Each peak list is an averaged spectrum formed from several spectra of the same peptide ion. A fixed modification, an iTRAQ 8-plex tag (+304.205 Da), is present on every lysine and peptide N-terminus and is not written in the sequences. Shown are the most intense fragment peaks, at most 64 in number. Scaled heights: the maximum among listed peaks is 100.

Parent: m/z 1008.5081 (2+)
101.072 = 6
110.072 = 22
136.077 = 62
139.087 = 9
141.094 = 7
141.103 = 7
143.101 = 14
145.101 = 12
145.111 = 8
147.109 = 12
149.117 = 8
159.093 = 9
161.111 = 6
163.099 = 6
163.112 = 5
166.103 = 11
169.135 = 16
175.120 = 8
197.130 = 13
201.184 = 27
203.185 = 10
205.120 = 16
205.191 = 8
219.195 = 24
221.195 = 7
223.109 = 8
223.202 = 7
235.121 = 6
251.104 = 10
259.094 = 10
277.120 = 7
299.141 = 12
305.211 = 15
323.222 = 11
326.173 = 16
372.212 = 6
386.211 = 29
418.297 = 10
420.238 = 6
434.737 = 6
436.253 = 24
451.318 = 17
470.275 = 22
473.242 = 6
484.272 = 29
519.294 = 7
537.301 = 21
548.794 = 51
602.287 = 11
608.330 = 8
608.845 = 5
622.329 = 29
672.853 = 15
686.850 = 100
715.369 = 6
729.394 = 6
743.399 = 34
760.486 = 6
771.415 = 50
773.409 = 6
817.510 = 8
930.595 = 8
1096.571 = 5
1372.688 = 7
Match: MTPHPVEFELYYSV
Reliability: 99%
Also possible: none close
Elemental formula: C88[13C]7H138N19[15N]O26S
Calculated mass: 2015.0017 Da
Bond coverage: 8 of 13
Organism: Escherichia coli
Residues whose order the peaks leave open: P3-H4, P5-E7, S13-V14
Ion assignments: 686.850 b9++, 136.077 imm Y, 548.794 b7++, 771.415 b4+, 743.399 b10++, 622.329 b8++, 436.253 b1+, 110.072 imm H, 537.301 b2+, 169.135 int. PV-CO, 326.173 int. PVE, 205.120 y2+, 305.211 cleaved tag, 197.130 int. PV, 602.287 int. PVEFE, 251.104 int. YS, 223.109 int. YS-CO, 1372.688 b9+, 519.294 b2-H2O+, 277.120 int. EF, 235.121 int. PH, 715.369 int. PVEFEL, 473.242 int. PVEF, 1096.571 b7+

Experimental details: Organism: Escherichia coli. The technique used to fragment the peptides was HCD.